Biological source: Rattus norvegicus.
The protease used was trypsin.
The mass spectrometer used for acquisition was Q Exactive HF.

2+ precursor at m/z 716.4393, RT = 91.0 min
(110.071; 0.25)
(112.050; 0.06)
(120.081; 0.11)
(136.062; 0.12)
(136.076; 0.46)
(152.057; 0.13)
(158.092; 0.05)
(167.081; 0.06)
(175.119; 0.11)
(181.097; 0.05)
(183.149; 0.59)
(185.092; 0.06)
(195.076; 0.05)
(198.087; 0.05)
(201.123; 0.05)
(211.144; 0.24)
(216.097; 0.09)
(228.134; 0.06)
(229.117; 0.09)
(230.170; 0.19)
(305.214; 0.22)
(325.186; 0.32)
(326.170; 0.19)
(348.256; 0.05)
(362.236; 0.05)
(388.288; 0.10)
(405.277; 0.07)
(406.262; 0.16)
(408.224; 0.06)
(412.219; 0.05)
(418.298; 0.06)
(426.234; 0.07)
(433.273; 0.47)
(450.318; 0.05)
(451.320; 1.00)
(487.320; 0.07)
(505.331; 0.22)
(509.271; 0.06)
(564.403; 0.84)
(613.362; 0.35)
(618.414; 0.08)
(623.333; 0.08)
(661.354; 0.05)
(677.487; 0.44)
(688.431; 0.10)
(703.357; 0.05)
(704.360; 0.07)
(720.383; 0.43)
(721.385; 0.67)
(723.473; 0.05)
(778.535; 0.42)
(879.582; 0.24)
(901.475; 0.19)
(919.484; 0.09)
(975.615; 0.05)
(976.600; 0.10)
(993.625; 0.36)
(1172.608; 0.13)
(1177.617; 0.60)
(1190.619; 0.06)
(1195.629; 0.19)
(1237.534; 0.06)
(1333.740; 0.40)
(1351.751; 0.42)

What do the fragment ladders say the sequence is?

At charge 2+, a precursor m/z of 716.4393 gives a neutral mass of 1430.864 Da.

y series | from C-terminus | start H2O + H+ (19.018):
y1 451.320: +432.302 = K(+304.21)
y2 564.403: +113.083 = L/I
y3 677.487: +113.084 = L/I
y4 778.535: +101.048 = T
y5 879.582: +101.047 = T
y6 993.625: +114.043 = N
End of the y ladder to MH+: 438.25 = unidentified residues

With a proton (1.007) as the starting point, the b ladder from the N-terminus reads:
b2 229.117: +228.110 = maybe D + L/I, or E + V, or M + P; order not shown
b3 326.170: +97.053 = P

Given the precursor mass, the b ion at 326.170 and the y ion at 993.625 break bonds that are 113.08 apart: L/I

Putting the steps together: <228.110>PLNTTLLK[TMTpro]. This is not a full sequence. Read L as L or I.

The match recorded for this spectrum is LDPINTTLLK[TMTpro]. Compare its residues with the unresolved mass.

The gap of 228.110 is LD, calculated 228.111.
Its calculated mass is 1430.867 Da, and the precursor gives 1430.864.

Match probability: 99%
Peak labels: 451.320 y1, 564.403 y2, 677.487 y3, 778.535 y4, 993.625 y6, 325.186 internal-PIN, 879.582 y5, 305.214 tag ion, 326.170 b3, 976.600 y6-NH3, 229.117 b2, 426.234 internal-PINT, 201.123 a2, 975.615 y6-H2O